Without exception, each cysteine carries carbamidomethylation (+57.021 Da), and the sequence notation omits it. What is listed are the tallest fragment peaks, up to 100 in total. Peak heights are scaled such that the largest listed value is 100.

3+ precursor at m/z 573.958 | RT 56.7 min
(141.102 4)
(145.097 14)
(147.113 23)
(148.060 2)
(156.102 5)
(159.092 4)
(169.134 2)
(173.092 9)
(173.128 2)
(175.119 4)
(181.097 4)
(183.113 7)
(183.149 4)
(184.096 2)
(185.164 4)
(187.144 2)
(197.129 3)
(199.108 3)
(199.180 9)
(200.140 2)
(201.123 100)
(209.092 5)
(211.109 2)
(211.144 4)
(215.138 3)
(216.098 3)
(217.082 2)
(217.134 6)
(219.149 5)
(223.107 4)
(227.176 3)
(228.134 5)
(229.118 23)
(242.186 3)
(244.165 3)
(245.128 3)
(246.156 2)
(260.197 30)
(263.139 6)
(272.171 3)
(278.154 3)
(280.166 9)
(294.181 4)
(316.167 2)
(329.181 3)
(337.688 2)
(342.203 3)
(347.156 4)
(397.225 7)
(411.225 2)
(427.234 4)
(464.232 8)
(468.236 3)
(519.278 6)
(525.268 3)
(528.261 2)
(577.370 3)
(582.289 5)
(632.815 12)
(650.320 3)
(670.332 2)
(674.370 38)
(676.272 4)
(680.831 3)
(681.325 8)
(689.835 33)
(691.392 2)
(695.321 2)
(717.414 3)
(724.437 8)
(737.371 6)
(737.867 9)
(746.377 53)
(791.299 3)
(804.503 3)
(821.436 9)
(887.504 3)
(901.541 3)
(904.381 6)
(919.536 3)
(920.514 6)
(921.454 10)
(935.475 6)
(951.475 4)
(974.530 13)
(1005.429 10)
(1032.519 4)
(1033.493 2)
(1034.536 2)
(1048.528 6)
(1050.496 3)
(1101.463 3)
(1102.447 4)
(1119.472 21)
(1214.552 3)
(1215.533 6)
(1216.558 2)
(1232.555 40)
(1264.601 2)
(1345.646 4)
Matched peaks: nothing assigned
Peptide: no peptide assigned

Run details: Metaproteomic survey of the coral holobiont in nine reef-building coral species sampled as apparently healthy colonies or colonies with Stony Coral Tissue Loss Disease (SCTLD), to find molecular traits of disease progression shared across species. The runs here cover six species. The sample: organism: Dichocoenia stokesii; material: coral nubbin (tissue with skeleton). Protease: trypsin. The mass spectrometer was Orbitrap Fusion Lumos.